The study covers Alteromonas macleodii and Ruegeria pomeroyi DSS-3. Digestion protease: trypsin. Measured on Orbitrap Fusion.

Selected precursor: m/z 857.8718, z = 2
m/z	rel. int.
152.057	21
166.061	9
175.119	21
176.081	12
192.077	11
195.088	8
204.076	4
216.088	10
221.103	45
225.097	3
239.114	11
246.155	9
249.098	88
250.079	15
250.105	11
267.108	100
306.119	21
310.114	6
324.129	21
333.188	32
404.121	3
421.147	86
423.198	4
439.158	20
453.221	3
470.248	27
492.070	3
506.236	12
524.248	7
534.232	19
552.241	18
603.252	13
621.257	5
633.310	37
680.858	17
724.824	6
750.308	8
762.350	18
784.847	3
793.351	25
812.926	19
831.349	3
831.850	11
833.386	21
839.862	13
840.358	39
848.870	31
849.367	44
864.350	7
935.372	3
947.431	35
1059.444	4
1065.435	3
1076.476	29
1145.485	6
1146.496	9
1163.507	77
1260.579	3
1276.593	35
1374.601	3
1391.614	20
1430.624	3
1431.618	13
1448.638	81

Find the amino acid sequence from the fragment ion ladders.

From precursor m/z 857.8718 and charge 2+, the neutral mass comes to 1713.729 Da.

y series, C-terminal residue first, counted from water plus a proton (19.018):
y1 175.119: +156.101 = R
y2 246.155: +71.036 = A
y3 333.188: +87.033 = S
y4 470.248: +137.060 = H
y5 633.310: +163.062 = Y
y6 762.350: +129.040 = E
y7 833.386: +71.036 = A
y8 947.431: +114.045 = N
y9 1076.476: +129.045 = E
y10 1163.507: +87.031 = S
y11 1276.593: +113.086 = L/I
y12 1391.614: +115.021 = D
y13 1448.638: +57.024 = G
The whole peptide (MH+) lies 266.10 above the last y ion, matching a mass that would fit E + H

Series: b; read from: N-terminus; start: a proton (1.007):
b2 267.108: +266.101 = a mass that would fit E + H
b3 324.129: +57.021 = G
b4 439.158: +115.029 = D
b5 552.241: +113.083 = L/I

What the steps support is {266.101}GDLSENAEYHSAR; they leave the rest open. Mass does not tell L from I, so L stands for either.

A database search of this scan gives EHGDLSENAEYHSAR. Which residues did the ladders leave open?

Gap 266.101 -> EH (266.102)
Its calculated mass is 1713.734 Da, and the precursor gives 1713.729.

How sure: 99%
Fragment ions: 175.119 y1 +R; 246.155 y2 +A; 333.188 y3 +S; 470.248 y4 +H; 633.310 y5 +Y; 762.350 y6 +E; 833.386 y7 +A; 947.431 y8 +N; 1076.476 y9 +E; 1163.507 y10 +S; 1276.593 y11 +L; 1391.614 y12 +D; 1448.638 y13 +G; 724.824 y13^2+; 793.351 y14^2+ +H; 267.108 b2 +EH; 324.129 b3 +G; 439.158 b4 +D; 552.241 b5 +L; 453.221 y4-NH3; 1059.444 y9-NH3; 1374.601 y12-NH3; 1430.624 y13-H2O; 1431.618 y13-NH3; 249.098 b2-H2O; 306.119 b3-H2O; 421.147 b4-H2O; 534.232 b5-H2O; 621.257 b6-H2O; 750.308 b7-H2O; 864.350 b8-H2O; 239.114 a2; 524.248 a5; 848.870 parent-H2O^2+; 849.367 parent-NH3^2+; 195.088 int. HG; 225.097 int. HS; 310.114 int. HGD; 423.198 int. HGDL